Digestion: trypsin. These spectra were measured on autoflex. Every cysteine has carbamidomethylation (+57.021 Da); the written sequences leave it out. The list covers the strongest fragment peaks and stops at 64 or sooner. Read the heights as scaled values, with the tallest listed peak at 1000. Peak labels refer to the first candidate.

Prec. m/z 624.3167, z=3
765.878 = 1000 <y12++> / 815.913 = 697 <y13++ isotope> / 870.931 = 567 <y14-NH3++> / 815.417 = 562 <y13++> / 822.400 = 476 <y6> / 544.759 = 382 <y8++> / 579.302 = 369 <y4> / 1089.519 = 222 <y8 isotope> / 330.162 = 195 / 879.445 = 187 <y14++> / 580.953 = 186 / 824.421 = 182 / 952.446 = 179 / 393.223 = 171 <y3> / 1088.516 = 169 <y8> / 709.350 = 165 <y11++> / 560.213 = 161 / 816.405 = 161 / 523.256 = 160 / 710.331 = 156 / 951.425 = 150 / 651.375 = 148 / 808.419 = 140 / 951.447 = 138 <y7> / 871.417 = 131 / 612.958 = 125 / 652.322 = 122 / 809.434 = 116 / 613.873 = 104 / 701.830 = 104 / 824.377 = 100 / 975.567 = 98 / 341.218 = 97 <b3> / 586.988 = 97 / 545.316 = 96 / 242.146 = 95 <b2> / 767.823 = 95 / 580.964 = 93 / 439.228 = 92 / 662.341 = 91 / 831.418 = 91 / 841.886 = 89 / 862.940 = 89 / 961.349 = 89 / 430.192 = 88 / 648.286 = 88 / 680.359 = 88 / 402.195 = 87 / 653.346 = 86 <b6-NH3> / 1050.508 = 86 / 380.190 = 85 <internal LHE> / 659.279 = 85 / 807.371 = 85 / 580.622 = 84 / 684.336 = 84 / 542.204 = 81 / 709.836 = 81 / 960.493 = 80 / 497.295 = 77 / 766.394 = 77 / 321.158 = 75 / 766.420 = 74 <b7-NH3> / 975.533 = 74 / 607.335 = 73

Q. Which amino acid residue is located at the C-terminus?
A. R, arginine.

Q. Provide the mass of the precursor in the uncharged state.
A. 1869.928 Da, from (m/z − 1.00728) × 3.

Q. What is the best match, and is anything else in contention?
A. LQVLDTLHEGWWFAR
Probability: 99%

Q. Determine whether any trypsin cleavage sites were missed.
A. No missed cleavages.

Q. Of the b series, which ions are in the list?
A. b2 and b3.

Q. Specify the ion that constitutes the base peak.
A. The signal at m/z 765.878 is annotated y12++: the last 12 residues (LDTLHEGWWFAR), charge 2+.